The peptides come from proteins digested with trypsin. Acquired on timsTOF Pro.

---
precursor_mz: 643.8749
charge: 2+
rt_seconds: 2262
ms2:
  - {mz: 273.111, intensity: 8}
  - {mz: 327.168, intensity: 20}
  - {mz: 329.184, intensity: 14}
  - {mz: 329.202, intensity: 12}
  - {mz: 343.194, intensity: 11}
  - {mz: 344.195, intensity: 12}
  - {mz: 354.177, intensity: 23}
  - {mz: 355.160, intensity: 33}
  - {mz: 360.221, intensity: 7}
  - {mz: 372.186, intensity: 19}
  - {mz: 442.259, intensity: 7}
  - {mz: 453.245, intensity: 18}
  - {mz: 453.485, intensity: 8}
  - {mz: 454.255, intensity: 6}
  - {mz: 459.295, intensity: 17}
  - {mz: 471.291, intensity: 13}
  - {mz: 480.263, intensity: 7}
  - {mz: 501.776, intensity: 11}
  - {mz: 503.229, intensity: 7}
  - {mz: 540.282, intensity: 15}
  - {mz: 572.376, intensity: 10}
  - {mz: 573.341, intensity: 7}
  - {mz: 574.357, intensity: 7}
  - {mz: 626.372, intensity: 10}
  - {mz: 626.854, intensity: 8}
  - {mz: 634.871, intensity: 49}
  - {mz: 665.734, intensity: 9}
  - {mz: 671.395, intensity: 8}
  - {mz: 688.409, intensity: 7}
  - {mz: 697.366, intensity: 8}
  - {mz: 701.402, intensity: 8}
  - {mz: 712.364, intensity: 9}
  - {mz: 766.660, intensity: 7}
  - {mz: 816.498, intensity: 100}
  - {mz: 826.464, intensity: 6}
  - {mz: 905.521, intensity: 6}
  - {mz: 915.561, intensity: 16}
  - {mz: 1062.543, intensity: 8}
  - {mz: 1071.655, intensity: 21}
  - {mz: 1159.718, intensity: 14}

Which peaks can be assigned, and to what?
* 459.295 = y4
* 572.376 = y5 +I
* 360.221 = y6++ +F
* 816.498 = y7 +P
* 915.561 = y8 +V
* 1071.655 = y10 +GV
* 372.186 = b4
* 329.184 = y3-NH3
* 442.259 = y4-NH3
* 354.177 = b4-H2O
* 355.160 = b4-NH3
* 453.245 = b5-H2O
* 697.366 = b7-H2O
* 344.195 = a4
* 634.871 = precursor-H2O++
* 343.194 = int(SGVV)

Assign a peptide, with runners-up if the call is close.
QSGVVPFIIQAK (secure)

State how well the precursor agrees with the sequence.
m/z (calc) = 643.8770; error = -3.2 ppm.